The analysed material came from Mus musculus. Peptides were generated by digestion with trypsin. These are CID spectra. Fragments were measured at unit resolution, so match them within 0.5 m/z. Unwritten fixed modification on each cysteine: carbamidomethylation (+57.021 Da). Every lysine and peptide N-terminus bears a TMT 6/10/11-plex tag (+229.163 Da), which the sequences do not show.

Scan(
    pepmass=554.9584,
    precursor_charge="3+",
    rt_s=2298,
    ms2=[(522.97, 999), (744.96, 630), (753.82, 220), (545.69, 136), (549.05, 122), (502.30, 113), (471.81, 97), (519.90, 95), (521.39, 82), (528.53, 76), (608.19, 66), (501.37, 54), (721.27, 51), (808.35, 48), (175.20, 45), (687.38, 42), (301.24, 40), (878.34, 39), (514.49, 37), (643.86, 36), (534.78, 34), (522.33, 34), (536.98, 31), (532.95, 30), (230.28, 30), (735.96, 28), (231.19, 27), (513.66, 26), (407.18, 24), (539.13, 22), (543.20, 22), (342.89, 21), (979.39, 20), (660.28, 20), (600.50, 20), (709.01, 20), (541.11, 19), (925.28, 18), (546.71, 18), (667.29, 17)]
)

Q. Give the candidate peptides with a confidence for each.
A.
1. NALREEISGSSDR, 0.99

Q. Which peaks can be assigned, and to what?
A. 175.20 [y1], 342.89 [b4^2+], 471.81 [b6^2+], 521.39 [y5], 522.33 [y5 isotope], 549.05 [precursor-H2O^3+], 600.50 [b9^2+], 608.19 [y6], 643.86 [b10^2+], 687.38 [b11^2+], 721.27 [y7], 735.96 [b12-H2O^2+], 744.96 [b12^2+], 979.39 [y9]

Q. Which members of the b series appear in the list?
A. b4, b6, b9, b10, b11 and b12.